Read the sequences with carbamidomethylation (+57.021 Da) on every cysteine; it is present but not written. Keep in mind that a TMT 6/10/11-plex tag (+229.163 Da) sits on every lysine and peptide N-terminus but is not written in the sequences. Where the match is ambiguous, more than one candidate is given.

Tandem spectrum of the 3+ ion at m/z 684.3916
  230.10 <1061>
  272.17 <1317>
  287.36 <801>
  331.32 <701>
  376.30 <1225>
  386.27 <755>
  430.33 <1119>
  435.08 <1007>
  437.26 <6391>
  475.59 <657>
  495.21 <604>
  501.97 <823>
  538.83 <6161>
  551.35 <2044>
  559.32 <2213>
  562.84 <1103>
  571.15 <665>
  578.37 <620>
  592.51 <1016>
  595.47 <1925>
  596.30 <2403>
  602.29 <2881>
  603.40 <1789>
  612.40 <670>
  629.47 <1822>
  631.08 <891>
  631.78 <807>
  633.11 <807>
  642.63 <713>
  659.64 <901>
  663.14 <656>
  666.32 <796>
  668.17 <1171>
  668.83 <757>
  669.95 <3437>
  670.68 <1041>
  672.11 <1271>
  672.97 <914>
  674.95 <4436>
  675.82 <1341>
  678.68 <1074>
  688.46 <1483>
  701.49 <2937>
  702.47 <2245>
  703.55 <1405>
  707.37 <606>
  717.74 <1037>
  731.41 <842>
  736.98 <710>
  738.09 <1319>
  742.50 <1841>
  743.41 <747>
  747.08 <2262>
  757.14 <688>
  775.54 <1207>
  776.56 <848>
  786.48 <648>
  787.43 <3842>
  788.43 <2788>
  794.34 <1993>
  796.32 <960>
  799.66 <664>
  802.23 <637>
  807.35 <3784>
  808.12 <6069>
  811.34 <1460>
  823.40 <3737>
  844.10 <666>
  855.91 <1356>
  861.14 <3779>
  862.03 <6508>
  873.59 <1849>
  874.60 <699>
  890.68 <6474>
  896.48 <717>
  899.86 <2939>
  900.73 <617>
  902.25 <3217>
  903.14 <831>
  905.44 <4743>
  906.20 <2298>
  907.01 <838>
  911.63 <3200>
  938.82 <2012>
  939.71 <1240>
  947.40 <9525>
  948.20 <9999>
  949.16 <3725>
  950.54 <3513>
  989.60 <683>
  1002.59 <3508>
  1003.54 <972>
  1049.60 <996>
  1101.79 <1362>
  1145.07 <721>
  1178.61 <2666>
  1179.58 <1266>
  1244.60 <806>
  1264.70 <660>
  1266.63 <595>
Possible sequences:
  TVEEVYVEMLKPR	99%
PTMs: only the fixed ones; Theoretical neutral mass: 2050.1538 Da; Error: -0.4 ppm; Bonds covered: 11 of 12; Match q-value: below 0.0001; Protein match: Disks large homolog 5 (DLG5, Q8TDM6); Species: Homo sapiens; Stretches of unproven order: P12-R13
Annotation:
  890.68 b_11++
  437.26 y_5++
  787.43 b_5
  861.14 y_12++
  950.54 b_6
  1002.59 y_6
  1178.61 b_8
  747.08 y_10++
  559.32 b_3
  551.35 y_7++
  873.59 y_5
  742.50 y_4
  629.47 y_3
  688.46 b_4
  811.34 y_11++
  1101.79 y_7
  272.17 y_2
  1179.58 b_8 13C
  430.33 b_2
  678.68 p-H2O+++
  1049.60 b_7
  1003.54 y_6 13C
  501.97 y_6++
  633.11 y_8++
  743.41 y_4 13C
  331.32 b_1
  874.60 y_5 13C
  612.40 y_3-NH3
  1264.70 y_8

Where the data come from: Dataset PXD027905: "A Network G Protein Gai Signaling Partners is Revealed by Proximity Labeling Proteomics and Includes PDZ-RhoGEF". The specimen is from Homo sapiens. The study used BioID2 proximity labeling in intact cells to find proteins that selectively interact with the GTP-bound (active) form of Gαi1. Biotinylated proteins from cells expressing BioID2-tagged Gαi1 constructs, including a constitutively active mutant, were compared by TMT 10-plex quantitative proteomics. All conditions are multiplexed in one pooled, fractionated sample. The peptides result from digestion with trypsin. The measurements used Orbitrap Fusion as the mass spectrometer and CID for fragmentation. Fragments were measured at unit resolution, so match them within 0.5 m/z.